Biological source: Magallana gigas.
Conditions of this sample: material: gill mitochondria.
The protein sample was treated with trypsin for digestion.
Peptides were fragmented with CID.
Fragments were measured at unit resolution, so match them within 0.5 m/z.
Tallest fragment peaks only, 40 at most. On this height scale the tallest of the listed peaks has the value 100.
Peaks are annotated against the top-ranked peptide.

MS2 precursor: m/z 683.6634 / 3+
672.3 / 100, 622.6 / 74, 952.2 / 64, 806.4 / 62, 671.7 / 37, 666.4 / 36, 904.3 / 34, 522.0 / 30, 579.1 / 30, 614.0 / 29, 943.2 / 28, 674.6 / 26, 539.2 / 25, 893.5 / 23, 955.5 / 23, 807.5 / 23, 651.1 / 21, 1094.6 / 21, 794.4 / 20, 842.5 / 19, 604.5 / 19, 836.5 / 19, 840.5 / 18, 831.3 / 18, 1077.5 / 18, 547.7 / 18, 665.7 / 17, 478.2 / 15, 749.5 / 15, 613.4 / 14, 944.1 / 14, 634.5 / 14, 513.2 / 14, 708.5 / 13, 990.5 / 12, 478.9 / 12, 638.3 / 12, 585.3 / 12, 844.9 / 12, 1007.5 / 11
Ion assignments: 622.6 -> b11(2+), 952.2 -> b17(2+), 806.4 -> y7, 904.3 -> y16(2+), 522.0 -> b9(2+), 579.1 -> b10(2+), 943.2 -> b17-18(2+), 893.5 -> y8, 955.5 -> b8, 807.5 -> y7 M+1, 651.1 -> b12(2+), 1094.6 -> y10, 842.5 -> b7, 604.5 -> y11(2+), 478.2 -> b8(2+), 749.5 -> y6, 613.4 -> b11-18(2+), 634.5 -> y5, 708.5 -> b13(2+), 990.5 -> y9-17, 844.9 -> b15(2+), 1007.5 -> y9
Match: KNQPNMEISNSGDSWTIK
Match probability: 99%
PTMs: none; Error: +2.5 ppm; Explained intensity: 56%; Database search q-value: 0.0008; Measured neutral mass: 2047.968 Da; Order not shown by the fragments: K1-N2, Q3-E7, S14-W15, T16-I17